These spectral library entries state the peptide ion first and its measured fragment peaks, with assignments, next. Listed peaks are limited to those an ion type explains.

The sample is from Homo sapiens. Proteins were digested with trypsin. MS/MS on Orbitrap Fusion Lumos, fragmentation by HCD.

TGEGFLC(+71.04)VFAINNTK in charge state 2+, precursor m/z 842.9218
159.076 22 b2
187.071 23 internal GE
244.093 16 internal GEG
318.182 11 internal GFL
345.143 16 b4
362.204 18 y3
387.204 14 internal LC(+71.04)V
459.222 20 y4-NH3
474.199 25 b5-H2O
476.248 70 y4
587.285 21 b6-H2O
589.332 34 y5
643.348 18 y6-NH3
660.370 47 y6
807.436 83 y7
906.506 53 y8
1063.531 13 y9-NH3
1080.555 100 y9
1193.639 49 y10
1340.708 12 y11
1397.726 17 y12
How sure: 90%

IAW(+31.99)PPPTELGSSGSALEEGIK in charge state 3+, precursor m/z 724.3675
159.091 32 Imm-W
185.127 29 b2
317.217 19 y3
375.202 26 a3
403.197 48 b3
446.261 25 y4
500.251 17 b4
522.254 34 internal PPPTE
575.304 28 y5
597.305 19 b5
635.341 19 internal PPPTEL
688.387 37 y6
759.428 36 y7
777.394 19 b7-H2O
795.410 19 b7
827.420 25 y17-H2O++
828.439 21 y8-H2O
836.428 28 y17++
846.457 38 y8
875.949 26 y18-H2O++
876.450 33 y18-NH3++
884.955 29 y18++
903.479 95 y9
924.449 100 b8
972.492 17 y10-H2O
990.513 63 y10
1077.546 44 y11
1116.549 21 y12-H2O
1134.569 92 y12
How sure: 90%